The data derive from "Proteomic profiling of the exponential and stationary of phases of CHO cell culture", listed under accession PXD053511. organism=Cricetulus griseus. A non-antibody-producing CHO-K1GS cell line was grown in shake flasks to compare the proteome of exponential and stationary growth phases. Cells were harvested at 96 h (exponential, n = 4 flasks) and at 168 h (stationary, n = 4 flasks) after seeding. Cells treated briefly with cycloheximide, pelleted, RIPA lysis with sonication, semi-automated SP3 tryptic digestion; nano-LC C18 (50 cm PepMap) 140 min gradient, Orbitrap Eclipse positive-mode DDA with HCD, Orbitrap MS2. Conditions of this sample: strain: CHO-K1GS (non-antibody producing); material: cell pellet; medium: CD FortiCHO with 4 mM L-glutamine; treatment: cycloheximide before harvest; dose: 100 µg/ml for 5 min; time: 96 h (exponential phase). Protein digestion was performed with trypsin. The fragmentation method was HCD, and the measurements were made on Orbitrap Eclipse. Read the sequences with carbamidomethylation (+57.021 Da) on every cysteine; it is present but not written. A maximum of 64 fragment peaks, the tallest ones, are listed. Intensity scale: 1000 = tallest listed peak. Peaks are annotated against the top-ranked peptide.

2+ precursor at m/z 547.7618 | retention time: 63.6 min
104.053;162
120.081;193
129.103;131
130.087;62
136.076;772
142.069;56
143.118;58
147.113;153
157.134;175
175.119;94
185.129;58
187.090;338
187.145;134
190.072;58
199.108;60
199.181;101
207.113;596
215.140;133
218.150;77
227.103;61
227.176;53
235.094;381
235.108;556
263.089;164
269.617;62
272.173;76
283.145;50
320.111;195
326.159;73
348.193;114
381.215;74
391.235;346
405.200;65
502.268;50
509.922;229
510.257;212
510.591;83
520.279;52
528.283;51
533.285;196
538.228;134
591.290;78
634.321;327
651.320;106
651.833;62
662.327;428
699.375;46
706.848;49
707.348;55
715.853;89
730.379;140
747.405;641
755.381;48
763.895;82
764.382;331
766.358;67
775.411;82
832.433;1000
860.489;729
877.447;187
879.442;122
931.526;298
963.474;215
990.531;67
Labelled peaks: 832.433 [y7] | 662.327 [y5] | 235.094 [a2] | 963.474 [y8] | 533.285 [y4] | 320.111 [b3] | 120.081 [F immonium] | 263.089 [b2] | 104.053 [M immonium] | 175.119 [y1] | 775.411 [y6] | 272.173 [y2]
Top hit: MMGIEFNPR, very high
Mods: none; Molecular formula: C47H75N13O13S2; Theoretical neutral mass: 1093.5049 Da; Intensity explained: 27%; Bonds covered: 7 of 8; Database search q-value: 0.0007; Protein: 7-dehydrocholesterol reductase (Dhcr7, A0A9J7JLT9); Position in protein: 248-256; Neutral mass: 1093.509 Da; Order not fixed by the main ion series: F6-N7